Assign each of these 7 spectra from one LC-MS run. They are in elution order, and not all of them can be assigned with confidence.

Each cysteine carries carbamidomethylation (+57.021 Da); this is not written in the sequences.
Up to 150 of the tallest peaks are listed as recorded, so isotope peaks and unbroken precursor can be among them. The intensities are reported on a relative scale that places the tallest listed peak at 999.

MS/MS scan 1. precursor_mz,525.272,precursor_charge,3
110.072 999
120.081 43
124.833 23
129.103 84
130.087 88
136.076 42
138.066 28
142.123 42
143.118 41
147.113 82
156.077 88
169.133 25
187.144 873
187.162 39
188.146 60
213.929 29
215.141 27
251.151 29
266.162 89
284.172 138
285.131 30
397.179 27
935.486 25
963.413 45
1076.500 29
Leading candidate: TLTGEHFEVYLHK - probable
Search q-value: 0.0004
Fragment annotation: [(147.113, "y1"), (284.172, "y2"), (935.486, "y7"), (215.141, "b2"), (129.103, "y1-H2O"), (130.087, "y1-NH3"), (266.162, "y2-H2O"), (187.144, "a2"), (251.151, "internal-LH"), (110.072, "imm H"), (120.081, "imm F"), (136.076, "imm Y"), (188.146, "a2 isotope")]

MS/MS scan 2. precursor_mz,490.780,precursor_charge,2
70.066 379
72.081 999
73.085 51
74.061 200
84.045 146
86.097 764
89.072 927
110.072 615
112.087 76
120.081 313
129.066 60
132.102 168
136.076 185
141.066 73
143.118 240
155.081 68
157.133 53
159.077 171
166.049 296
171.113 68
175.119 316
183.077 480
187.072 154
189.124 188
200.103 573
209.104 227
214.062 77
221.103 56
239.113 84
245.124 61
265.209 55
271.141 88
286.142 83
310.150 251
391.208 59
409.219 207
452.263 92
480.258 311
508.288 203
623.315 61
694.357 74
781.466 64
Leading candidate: AQAVTHALGL - probable
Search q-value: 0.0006
Fragment annotation: [(132.102, "y1"), (189.124, "y2"), (781.466, "y8"), (200.103, "b2"), (271.141, "b3"), (171.113, "y2-H2O"), (183.077, "b2-NH3"), (209.104, "internal-HA"), (221.103, "internal-TH-H2O"), (239.113, "internal-TH"), (310.150, "internal-THA"), (409.219, "internal-AVTH"), (72.081, "imm V"), (74.061, "imm T"), (84.045, "imm Q-NH3"), (86.097, "imm L/I"), (110.072, "imm H"), (73.085, "imm V isotope")]
Further peaks fit a co-eluting peptide: ADVADFVSR (2+), giving y1 175.119, b2 187.072, b3 286.142, y4 508.288, y5 623.315, y6 694.357

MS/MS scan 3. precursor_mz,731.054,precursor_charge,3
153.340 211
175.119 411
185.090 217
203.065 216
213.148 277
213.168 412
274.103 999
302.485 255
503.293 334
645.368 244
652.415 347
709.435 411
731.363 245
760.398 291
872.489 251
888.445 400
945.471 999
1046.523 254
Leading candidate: TRPVVVGYTATTGGADAAALGSR - probable
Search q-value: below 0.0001
Fragment annotation: [(175.119, "y1"), (503.293, "y5"), (645.368, "y7"), (760.398, "y8"), (888.445, "y10"), (945.471, "y11"), (1046.523, "y12"), (652.415, "b6"), (709.435, "b7")]

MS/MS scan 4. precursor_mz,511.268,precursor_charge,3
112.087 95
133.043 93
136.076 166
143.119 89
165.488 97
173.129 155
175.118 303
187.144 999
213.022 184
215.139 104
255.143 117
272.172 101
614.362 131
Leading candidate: TLSICNTQGATIPR - probable
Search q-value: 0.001
Fragment annotation: [(175.118, "y1"), (272.172, "y2"), (614.362, "y6"), (215.139, "b2"), (255.143, "y2-NH3"), (187.144, "a2"), (112.087, "imm R-NH3"), (133.043, "imm C(cam)")]

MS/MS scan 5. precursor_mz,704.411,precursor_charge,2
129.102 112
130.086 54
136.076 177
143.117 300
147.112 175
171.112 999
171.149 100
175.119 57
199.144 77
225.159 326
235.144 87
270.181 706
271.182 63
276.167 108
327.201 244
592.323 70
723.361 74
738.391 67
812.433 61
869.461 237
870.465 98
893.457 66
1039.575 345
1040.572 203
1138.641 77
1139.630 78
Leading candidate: VAVVGLGGLGHMAVK - probable
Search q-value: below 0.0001
Fragment annotation: [(147.112, "y1"), (812.433, "y8"), (869.461, "y9"), (1039.575, "y11"), (1138.641, "y12"), (171.112, "b2"), (270.181, "b3"), (129.102, "y1-H2O"), (130.086, "y1-NH3"), (738.391, "y7-NH3"), (143.117, "a2"), (171.149, "internal-VV-CO"), (199.144, "internal-VV"), (327.201, "internal-AVVG"), (271.182, "b3 isotope"), (870.465, "y9 isotope"), (1040.572, "y11 isotope")]

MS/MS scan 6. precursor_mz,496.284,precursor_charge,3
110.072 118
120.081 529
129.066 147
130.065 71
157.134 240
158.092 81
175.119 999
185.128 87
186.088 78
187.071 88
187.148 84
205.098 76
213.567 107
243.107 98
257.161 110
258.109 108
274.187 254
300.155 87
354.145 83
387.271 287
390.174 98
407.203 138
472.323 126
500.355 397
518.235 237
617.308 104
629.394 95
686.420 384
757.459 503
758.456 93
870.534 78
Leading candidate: FGGQQVLAGEIIVR - secure
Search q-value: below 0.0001; Protein match: 50S ribosomal protein L27 (rpmA, A0ACD4B9R4)
Fragment annotation: [(175.119, "y1"), (274.187, "y2"), (387.271, "y3"), (500.355, "y4"), (629.394, "y5"), (686.420, "y6"), (757.459, "y7"), (870.534, "y8"), (205.098, "b2"), (390.174, "b4"), (518.235, "b5"), (617.308, "b6"), (158.092, "y1-NH3"), (257.161, "y2-NH3"), (129.066, "internal-AG"), (157.134, "internal-LA-CO"), (185.128, "internal-LA"), (186.088, "internal-GQ"), (187.071, "internal-GE"), (243.107, "internal-GGQ"), (258.109, "internal-AGE"), (300.155, "internal-GEI"), (120.081, "imm F"), (758.456, "y7 isotope")]

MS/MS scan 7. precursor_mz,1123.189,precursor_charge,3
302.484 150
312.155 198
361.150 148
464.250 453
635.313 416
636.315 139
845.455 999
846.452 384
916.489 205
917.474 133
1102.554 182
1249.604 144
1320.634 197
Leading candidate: LGYSAYFPLPDVAFDDM(ox)EAFGEAPIGNGPYK - uncertain
Fragment annotation: [(464.250, "y4"), (635.313, "y6"), (845.455, "y8"), (916.489, "y9"), (1102.554, "y11"), (1249.604, "y12"), (312.155, "internal-PDV"), (636.315, "y6 isotope"), (846.452, "y8 isotope")]

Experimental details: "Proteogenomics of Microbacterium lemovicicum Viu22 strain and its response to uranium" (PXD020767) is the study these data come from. Sample organism: Microbacterium sp. LEw-1055. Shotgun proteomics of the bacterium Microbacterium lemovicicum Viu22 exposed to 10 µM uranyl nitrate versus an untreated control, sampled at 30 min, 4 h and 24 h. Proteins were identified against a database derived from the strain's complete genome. Sample conditions: strain: Viu22. Enzymatic digestion was performed using trypsin. Source instrument: Q Exactive HF.